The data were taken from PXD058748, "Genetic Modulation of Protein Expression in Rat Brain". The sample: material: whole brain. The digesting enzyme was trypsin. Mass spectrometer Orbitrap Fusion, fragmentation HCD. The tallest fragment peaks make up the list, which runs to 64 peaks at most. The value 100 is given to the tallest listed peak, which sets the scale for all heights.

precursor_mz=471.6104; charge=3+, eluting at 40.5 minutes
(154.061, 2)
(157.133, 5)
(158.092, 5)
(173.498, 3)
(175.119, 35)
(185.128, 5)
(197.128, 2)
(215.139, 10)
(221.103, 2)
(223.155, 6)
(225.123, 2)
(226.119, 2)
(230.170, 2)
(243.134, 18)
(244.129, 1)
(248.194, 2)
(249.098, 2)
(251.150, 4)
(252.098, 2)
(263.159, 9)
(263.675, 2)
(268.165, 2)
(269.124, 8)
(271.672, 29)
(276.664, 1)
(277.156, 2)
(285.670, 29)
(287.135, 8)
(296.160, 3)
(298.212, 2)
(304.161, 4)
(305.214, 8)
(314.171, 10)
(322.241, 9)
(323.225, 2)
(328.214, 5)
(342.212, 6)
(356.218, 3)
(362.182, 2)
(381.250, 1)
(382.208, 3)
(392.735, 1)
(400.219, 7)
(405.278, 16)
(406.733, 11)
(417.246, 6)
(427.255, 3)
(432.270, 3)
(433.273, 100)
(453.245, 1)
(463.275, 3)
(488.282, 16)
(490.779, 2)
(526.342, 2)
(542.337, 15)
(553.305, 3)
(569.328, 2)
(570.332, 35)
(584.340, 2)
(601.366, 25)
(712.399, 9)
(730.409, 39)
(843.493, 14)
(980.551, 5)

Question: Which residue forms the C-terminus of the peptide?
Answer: R (arginine).

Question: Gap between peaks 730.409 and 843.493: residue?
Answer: The interval measures 113.084 and matches leucine or isoleucine (L/I), residue mass 113.084.

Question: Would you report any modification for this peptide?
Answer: Yes, namely a TMTpro tag on the N-terminus.

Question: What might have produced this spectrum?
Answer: [TMTpro]-QHIELALER
Estimated confidence: very strong
Next best: n/a

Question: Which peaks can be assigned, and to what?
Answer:
157.133 → internal-LA-CO
158.092 → y1-NH3
175.119 → y1
185.128 → internal-LA
215.139 → internal-IE-CO
223.155 → internal-HI-CO
225.123 → internal-IE-H2O
243.134 → internal-IE
251.150 → internal-HI
276.664 → b2-H2O²⁺
277.156 → b2-NH3²⁺
285.670 → b2²⁺
287.135 → y2-NH3
296.160 → internal-ELA-H2O
298.212 → internal-LAL
304.161 → y2
305.214 → intact tag
314.171 → internal-ELA
342.212 → b3²⁺
356.218 → internal-IEL
400.219 → y3-NH3
405.278 → a1
406.733 → b4²⁺
417.246 → y3
427.255 → internal-IELA
433.273 → b1
463.275 → b5²⁺
488.282 → y4
490.779 → y8²⁺
542.337 → a2
553.305 → b2-NH3
570.332 → b2
584.340 → y5-NH3
601.366 → y5
712.399 → y6-H2O
730.409 → y6
843.493 → y7
980.551 → y8

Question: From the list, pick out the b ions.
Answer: b1, b2, b3, b4 and b5.